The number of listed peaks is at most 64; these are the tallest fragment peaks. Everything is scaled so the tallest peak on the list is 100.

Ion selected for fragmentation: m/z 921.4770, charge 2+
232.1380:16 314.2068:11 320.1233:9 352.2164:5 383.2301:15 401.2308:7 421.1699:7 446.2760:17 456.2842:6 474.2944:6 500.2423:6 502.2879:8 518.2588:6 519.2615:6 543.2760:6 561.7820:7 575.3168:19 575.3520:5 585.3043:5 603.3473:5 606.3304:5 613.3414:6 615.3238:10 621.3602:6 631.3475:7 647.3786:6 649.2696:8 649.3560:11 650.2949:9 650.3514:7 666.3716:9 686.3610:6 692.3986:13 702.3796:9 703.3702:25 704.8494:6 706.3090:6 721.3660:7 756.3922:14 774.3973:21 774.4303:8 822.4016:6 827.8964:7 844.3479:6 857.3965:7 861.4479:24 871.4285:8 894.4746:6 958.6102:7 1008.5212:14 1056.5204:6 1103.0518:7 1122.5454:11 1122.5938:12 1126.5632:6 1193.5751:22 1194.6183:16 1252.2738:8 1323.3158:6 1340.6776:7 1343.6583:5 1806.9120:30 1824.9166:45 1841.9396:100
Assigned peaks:
- y2, 232.1380
- y4, 446.2760
- y5, 575.3168
- y6, 703.3702
- y7, 774.3973
- y8, 861.4479
- y9, 1008.5212
- y10, 1122.5454
- y10++, 561.7820
- y11, 1193.5751
- y12, 1340.6776
- y13++, 721.3660
- b3, 314.2068
- b5, 502.2879
- b6, 649.3560
- y7-H2O, 756.3922
- b4-H2O, 383.2301
- b6-H2O, 631.3475
- b7-H2O, 702.3796
- a5, 474.2944
- a6, 621.3602
- precursor, 1841.9396
Candidate: LSLSTFANFSAQETLGR
Probability: 99%
Alternatives: n/a
Modifications: none
Chemical formula: C81H128N22O27
Calculated monoisotopic mass: 1840.9319 Da
Error: +4.1 ppm
Matched intensity: 51%
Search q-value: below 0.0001
Precursor neutral mass: 1840.939 Da
Stretches of unproven order: L1-L3, T14-L15, G16-R17

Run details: The sample under study is from Flavobacterium johnsoniae. Protease: trypsin. The experiment used timsTOF Pro as its mass spectrometer.